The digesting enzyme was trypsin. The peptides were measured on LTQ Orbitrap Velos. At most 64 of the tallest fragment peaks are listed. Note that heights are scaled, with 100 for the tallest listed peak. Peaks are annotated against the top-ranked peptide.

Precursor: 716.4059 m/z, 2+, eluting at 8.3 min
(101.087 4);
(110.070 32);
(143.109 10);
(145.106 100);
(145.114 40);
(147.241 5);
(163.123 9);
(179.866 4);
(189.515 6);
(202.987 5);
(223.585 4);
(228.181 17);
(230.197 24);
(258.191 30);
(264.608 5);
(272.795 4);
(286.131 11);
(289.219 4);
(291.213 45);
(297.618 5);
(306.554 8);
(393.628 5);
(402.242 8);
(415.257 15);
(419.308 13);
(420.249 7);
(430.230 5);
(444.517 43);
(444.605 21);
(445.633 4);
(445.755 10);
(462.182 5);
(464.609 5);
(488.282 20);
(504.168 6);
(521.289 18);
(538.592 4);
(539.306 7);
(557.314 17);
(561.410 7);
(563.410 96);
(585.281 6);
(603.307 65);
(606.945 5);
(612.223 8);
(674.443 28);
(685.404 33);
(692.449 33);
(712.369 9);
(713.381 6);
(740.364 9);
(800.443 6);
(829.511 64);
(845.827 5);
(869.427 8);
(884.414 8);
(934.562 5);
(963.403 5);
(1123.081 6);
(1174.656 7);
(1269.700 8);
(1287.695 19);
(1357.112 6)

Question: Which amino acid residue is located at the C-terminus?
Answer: Lysine [K].

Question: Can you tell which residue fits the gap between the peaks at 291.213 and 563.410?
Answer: The spacing comes out at 272.197. That corresponds to lysine (K) with an iTRAQ 4-plex tag, residue mass 272.197.

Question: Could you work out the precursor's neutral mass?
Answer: The calculation (m/z − 1.00728) × 2 returns 1430.797 Da.

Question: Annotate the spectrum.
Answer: 291.213 (y1), 563.410 (y2), 692.449 (y3), 829.511 (y4), 415.257 (y4^2+), 258.191 (b1), 488.282 (b3), 603.307 (b4), 740.364 (b5), 674.443 (y3-18), 230.197 (a1), 712.369 (a5), 402.242 (EK[+144.1021] internal), 521.289 (HEK[+144.1021]-18 internal), 539.306 (HEK[+144.1021] internal), 110.070 (imm(H)), 145.106 (intact tag), 713.381 (a5 M+1)

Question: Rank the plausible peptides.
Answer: [+144.1021]-ITEDHEK[+144.1021]K[+144.1021] 0.99

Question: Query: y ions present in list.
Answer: y1, y2, y3 and y4.

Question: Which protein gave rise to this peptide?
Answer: Ribosome production factor 2 homolog (RPF2, Q9H7B2), residues 292 to 299.

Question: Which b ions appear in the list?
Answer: b1, b3, b4 and b5.